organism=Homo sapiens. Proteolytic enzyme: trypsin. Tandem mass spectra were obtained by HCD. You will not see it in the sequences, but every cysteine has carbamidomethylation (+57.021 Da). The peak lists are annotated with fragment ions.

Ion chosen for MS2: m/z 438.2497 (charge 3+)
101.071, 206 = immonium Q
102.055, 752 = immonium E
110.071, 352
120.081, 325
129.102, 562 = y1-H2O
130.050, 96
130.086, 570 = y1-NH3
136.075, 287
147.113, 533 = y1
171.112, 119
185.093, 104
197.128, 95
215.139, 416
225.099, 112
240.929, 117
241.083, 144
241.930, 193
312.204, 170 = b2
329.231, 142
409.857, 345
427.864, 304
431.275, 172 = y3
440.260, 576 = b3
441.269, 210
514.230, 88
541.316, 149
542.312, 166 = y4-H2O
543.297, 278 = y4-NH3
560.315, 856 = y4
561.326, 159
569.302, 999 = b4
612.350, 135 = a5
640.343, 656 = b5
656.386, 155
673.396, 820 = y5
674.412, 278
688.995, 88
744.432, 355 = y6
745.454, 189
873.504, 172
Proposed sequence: [Acetyl]-RLQEALERQK, 99%
Modifications: acetylation on the N-terminus
Elemental formula: C55H97N19O18
Precursor mass error: +1.0 ppm
Intensity explained: 63%
Protein match: Caldesmon (CALD1, Q05682)
Position in protein: 110-119
Stretches of unproven order: R1-L2, R8-Q9